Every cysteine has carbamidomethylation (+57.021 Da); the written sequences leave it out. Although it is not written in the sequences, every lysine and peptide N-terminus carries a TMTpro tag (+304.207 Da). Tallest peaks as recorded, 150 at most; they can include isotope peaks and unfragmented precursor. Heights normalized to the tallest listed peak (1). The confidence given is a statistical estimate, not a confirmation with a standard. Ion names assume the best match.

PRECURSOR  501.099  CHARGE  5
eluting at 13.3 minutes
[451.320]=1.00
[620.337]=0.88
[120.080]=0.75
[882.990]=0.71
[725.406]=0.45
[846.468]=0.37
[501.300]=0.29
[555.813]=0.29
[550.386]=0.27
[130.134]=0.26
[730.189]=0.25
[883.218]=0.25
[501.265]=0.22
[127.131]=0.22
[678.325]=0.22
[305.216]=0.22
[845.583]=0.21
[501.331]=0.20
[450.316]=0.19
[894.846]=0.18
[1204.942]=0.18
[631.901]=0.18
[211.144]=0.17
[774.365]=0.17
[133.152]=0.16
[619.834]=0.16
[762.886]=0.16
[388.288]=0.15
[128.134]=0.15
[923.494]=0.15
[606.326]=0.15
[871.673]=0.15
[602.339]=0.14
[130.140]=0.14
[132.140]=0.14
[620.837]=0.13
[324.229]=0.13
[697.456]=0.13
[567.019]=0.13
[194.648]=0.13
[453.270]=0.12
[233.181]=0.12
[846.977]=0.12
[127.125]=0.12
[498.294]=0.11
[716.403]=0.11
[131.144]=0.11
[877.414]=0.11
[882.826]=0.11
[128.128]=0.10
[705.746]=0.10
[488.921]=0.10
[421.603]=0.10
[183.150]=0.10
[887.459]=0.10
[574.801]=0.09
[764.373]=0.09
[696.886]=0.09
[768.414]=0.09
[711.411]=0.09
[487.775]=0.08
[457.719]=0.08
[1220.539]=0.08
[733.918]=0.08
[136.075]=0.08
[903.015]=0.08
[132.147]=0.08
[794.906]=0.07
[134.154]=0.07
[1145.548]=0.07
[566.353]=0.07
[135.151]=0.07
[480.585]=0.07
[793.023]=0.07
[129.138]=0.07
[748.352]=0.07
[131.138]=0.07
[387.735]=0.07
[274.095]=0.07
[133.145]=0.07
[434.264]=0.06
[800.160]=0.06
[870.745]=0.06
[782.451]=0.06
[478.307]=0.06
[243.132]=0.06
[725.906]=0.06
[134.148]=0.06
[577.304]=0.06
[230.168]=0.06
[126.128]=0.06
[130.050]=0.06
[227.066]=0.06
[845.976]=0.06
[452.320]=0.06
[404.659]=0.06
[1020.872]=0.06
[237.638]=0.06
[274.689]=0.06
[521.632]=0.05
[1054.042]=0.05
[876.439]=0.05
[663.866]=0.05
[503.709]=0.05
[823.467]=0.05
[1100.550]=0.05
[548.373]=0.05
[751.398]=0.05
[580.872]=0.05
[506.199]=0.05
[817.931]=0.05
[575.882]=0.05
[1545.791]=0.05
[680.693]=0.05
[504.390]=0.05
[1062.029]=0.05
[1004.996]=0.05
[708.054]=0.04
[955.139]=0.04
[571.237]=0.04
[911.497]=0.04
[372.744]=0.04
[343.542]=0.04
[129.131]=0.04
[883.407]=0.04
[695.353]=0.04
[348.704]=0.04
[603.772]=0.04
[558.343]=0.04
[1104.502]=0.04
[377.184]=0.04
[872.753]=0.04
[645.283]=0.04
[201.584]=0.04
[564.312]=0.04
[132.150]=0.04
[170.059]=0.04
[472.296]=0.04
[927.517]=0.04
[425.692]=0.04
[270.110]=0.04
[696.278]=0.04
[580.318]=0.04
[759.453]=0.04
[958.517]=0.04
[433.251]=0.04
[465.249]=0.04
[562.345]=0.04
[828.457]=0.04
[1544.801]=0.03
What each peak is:
451.320  y1 +K
550.386  y2 +V
697.456  y3 +F
631.901  y8²⁺
678.325  b3 +EED
555.813  b4²⁺ +K
620.337  b5²⁺ +E
725.406  b7²⁺ +PL
846.468  b9²⁺ +IE
903.015  b10²⁺ +L
716.403  b7-H2O²⁺
324.229  internal-PLI
453.270  internal-EPLI
566.353  internal-PLIEL
120.080  Imm-F
126.128  reporter
127.125  reporter
127.131  reporter
128.128  reporter
128.134  reporter
129.131  reporter
129.138  reporter
130.134  reporter
130.140  reporter
131.138  reporter
131.144  reporter
132.140  reporter
132.147  reporter
132.150  reporter
133.145  reporter
133.152  reporter
134.148  reporter
134.154  reporter
135.151  reporter
452.320  y1 M+1
620.837  b5²⁺ M+1
725.906  b7²⁺ M+1
846.977  b9²⁺ M+1
Top candidate: EEDKEPLIELFVK
Confidence in the match: 0.99
Monoisotopic mass: 2500.4610 Da | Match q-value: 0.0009 | From protein: Chloride intracellular channel protein 4 (CLIC4, Q9Y696) | Measured neutral mass: 2500.459 Da

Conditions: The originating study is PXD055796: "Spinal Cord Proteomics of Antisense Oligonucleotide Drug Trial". Sample organism: Homo sapiens. The peptides come from proteins digested with trypsin. Note that the data were acquired on Orbitrap Astral with HCD fragmentation.